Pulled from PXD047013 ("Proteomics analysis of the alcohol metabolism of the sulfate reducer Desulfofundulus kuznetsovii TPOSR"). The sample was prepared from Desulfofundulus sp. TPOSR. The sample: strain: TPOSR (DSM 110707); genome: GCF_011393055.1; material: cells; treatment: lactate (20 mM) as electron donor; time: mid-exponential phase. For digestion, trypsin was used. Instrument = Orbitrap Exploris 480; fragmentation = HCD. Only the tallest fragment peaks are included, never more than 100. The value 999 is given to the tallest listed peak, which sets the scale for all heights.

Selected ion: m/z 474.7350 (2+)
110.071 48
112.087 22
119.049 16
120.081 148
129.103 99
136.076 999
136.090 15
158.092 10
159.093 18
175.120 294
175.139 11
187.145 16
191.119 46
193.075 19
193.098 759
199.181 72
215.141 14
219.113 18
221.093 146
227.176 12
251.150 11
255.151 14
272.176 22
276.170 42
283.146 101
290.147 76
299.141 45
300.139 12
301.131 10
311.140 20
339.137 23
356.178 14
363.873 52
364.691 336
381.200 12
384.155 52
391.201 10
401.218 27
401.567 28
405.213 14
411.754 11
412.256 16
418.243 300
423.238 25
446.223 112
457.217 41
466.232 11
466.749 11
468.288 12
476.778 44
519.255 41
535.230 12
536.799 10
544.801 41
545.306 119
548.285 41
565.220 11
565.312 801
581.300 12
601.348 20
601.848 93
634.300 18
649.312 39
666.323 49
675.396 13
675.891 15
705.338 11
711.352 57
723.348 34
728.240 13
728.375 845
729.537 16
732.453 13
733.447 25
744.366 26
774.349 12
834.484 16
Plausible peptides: {"GYYFKDR": "very high, 99%"}
Formula: C45H61N11O12; Calculated mass: 947.4501 Da; Error: +5.6 ppm; Matched intensity: 78%; Cleavages seen: 6 of 6; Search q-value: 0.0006; Source protein: Protein GrpE (grpE, A0A1M6AB82); Protein positions: 194-200; Observed mass: 947.455 Da
Ion assignments: [(175.120, "y1"), (290.147, "y2"), (418.243, "y3"), (565.312, "y4"), (728.375, "y5"), (364.691, "y5^2+"), (446.223, "y6^2+"), (221.093, "b2"), (384.155, "b3"), (774.349, "b6"), (158.092, "y1-17"), (401.218, "y3-17"), (548.285, "y4-17"), (711.352, "y5-17"), (356.178, "y5-17^2+"), (193.098, "a2"), (276.170, "int. FK"), (283.146, "int. YF-28"), (311.140, "int. YF"), (391.201, "int. FKD"), (112.087, "immonium R-17"), (120.081, "immonium F"), (136.076, "immonium Y")]